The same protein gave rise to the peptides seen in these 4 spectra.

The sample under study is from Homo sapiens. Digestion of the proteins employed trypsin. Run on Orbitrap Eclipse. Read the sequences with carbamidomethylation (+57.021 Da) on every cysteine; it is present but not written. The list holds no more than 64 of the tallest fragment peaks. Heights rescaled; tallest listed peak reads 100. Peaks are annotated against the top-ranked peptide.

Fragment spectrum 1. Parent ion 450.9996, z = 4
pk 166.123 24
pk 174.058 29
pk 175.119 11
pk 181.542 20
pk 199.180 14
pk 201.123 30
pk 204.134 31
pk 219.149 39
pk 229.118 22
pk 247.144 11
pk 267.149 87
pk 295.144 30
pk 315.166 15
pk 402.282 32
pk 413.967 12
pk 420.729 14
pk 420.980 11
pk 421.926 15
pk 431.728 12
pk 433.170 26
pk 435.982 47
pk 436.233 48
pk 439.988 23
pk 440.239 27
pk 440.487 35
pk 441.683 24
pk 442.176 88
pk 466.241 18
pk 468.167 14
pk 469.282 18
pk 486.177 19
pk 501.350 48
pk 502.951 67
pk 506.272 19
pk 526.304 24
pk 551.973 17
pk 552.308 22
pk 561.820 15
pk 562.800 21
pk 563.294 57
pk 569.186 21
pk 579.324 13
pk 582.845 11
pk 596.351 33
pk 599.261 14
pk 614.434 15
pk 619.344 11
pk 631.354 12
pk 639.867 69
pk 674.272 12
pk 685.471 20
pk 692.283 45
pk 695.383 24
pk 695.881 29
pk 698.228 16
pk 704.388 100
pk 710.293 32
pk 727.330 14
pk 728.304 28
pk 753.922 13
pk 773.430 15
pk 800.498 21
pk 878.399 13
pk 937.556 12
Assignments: 402.282 [y3 +VRK], 501.350 [y4 +V], 614.434 [y5 +I], 685.471 [y6 +A], 800.498 [y7 +D], 937.556 [y8 +H], 469.282 [y8++], 526.304 [y9++ +N], 582.845 [y10++ +L], 639.867 [y11++ +N], 704.388 [y12++ +E], 753.922 [y13++ +V], 502.951 [y13+++], 551.973 [y14+++ +F], 295.144 [b2 +FF], 631.354 [y11-NH3++], 695.383 [y12-H2O++], 695.881 [y12-NH3++], 267.149 [a2], 552.308 [y14+++ isotope]
Leading candidate: FFVENLNHDAIVVRK
Reliability: firm

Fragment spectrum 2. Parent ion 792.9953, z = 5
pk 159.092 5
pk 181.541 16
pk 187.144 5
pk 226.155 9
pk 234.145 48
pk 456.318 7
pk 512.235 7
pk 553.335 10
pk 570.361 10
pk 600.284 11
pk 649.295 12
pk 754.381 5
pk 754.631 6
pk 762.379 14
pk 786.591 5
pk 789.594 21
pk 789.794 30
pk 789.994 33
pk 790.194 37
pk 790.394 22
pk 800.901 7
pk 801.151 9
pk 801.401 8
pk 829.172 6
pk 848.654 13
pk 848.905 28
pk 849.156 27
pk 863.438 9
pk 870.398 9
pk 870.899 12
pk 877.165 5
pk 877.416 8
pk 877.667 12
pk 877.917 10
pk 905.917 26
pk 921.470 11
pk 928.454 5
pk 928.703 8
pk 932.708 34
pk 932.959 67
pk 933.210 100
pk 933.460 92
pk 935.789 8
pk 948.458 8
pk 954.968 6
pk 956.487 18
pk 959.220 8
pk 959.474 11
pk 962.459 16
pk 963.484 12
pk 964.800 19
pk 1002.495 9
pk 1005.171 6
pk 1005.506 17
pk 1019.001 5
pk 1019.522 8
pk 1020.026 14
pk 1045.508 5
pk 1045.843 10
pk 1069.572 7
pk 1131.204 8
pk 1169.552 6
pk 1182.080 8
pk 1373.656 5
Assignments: 234.145 [y2 +SK], 512.235 [y4 +YD], 649.295 [y5 +H], 762.379 [y6 +L], 948.458 [y7 +W], 600.284 [y9++ +NH], 870.398 [y14++], 905.917 [y15++ +A], 962.459 [y16++ +I], 1019.001 [y17++ +I], 1182.080 [y20++ +PTQ], 863.438 [y22+++ +PK], 935.789 [y24+++ +GC], 964.800 [y25+++ +S], 1002.495 [y26+++ +I], 1045.508 [y27+++ +E], 1131.204 [y29+++ +PC], 456.318 [b4], 570.361 [b5 +N], 956.487 [b8 +PCE], 1069.572 [b9 +I], 1373.656 [b12 +SGC], 1019.522 [b18++], 921.470 [b25+++], 1005.171 [b27+++ +NH], 553.335 [b5-NH3], 789.594 [p-NH3^5], 159.092 [imm(W)], 789.794 [p-NH3^5 isotope], 789.994 [p-NH3^5 2nd isotope], 790.194 [p-NH3^5 3rd isotope], 870.899 [y14++ isotope], 1005.506 [b27+++ isotope], 1020.026 [b18++ isotope], 1045.843 [y27+++ isotope]
Leading candidate: KLTINPCEISGCPKPTQIIAGDRPDNHWLHYDSK
Reliability: firm

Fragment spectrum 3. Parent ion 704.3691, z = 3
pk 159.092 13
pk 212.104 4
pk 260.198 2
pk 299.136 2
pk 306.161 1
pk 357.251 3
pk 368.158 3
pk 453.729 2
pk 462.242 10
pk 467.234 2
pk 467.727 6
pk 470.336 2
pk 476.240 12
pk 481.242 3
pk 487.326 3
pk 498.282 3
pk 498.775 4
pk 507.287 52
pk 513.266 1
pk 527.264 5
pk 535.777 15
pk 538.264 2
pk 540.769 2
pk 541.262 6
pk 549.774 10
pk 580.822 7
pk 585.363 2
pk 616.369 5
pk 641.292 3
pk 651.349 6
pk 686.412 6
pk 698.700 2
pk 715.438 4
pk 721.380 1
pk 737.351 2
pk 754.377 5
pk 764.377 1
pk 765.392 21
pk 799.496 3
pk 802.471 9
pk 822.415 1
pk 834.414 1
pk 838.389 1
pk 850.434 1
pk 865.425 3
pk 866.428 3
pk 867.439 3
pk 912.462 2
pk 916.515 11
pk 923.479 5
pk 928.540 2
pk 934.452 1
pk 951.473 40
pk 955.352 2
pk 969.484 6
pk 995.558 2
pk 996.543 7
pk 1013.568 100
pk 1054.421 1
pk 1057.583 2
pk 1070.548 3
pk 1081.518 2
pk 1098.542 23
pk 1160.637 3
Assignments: 260.198 [y2 +LK], 487.326 [y4 +NI], 616.369 [y5 +E], 715.438 [y6 +V], 802.471 [y7 +S], 916.515 [y8 +N], 1013.568 [y9 +P], 507.287 [y9++], 1160.637 [y10 +F], 580.822 [y10++], 368.158 [b3 +TEH], 481.242 [b4 +L], 538.264 [b5 +G], 651.349 [b6 +L], 765.392 [b7 +N], 951.473 [b8 +W], 476.240 [b8++], 1098.542 [b9 +F], 549.774 [b9++], 995.558 [y9-H2O], 996.543 [y9-NH3], 498.282 [y9-H2O++], 498.775 [y9-NH3++], 934.452 [b8-NH3], 467.234 [b8-H2O++], 467.727 [b8-NH3++], 1081.518 [b9-NH3], 540.769 [b9-H2O++], 541.262 [b9-NH3++], 923.479 [a8], 1070.548 [a9], 698.700 [p-NH3+++], 212.104 [internal PN], 299.136 [internal PNS], 641.292 [internal PNSVEN], 159.092 [imm(W)]
Leading candidate: TEHLGLNWFPNSVENILK
Reliability: firm

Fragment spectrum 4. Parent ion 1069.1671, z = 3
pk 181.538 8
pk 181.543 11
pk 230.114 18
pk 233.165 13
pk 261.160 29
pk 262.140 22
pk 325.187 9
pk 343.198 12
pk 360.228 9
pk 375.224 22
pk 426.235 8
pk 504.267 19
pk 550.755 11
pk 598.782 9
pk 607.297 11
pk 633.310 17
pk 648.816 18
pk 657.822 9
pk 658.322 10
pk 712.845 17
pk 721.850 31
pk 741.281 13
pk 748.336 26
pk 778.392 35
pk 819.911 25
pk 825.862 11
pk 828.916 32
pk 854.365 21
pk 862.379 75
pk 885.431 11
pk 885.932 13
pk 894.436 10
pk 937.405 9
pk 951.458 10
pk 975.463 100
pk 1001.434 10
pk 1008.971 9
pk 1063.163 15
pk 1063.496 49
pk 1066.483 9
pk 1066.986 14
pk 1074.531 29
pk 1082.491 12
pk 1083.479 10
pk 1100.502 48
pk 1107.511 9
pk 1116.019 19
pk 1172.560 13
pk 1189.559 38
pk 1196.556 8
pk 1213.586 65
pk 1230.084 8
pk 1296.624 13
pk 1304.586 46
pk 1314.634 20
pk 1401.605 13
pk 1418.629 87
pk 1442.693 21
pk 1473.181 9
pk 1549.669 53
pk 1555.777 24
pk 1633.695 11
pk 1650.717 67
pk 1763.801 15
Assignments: 262.140 [y2 +DK], 375.224 [y3 +L], 504.267 [y4 +E], 633.310 [y5 +E], 748.336 [y6 +D], 862.379 [y7 +N], 975.463 [y8 +L], 1074.531 [y9 +V], 1189.559 [y10 +D], 1304.586 [y11 +D], 1418.629 [y12 +N], 1549.669 [y13 +M], 1650.717 [y14 +T], 825.862 [y14++], 1763.801 [y15 +L], 1473.181 [y25++], 261.160 [b2 +LF], 360.228 [b3 +V], 1001.434 [b8], 1100.502 [b9 +V], 550.755 [b9++], 1213.586 [b10 +I], 607.297 [b10++], 1314.634 [b11 +T], 657.822 [b11++], 1442.693 [b12 +Q], 721.850 [b12++], 1555.777 [b13 +L], 778.392 [b13++], 828.916 [b14++ +T], 894.436 [b15++ +M], 951.458 [b16++ +N], 1008.971 [b17++ +D], 1066.483 [b18++ +D], 1116.019 [b19++ +V], 1172.560 [b20++ +L], 1401.605 [y12-NH3], 1633.695 [y14-NH3], 1082.491 [b9-H2O], 1296.624 [b11-H2O], 648.816 [b11-H2O++], 712.845 [b12-H2O++], 819.911 [b14-H2O++], 885.431 [b15-H2O++], 1107.511 [b19-NH3++], 233.165 [a2], 1063.163 [p-H2O+++], 1063.496 [p-NH3+++], 230.114 [internal TQ], 325.187 [internal ITQ-H2O], 343.198 [internal ITQ], 741.281 [internal PHCCSV], 658.322 [b11++ isotope], 885.932 [b15-H2O++ isotope], 1066.986 [b18++ isotope]
Leading candidate: LFVPHCCSVITQLTMNDDVLNDEELDK
Reliability: firm

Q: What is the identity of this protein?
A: Proteasome activator complex subunit 4 (PSME4, Q14997).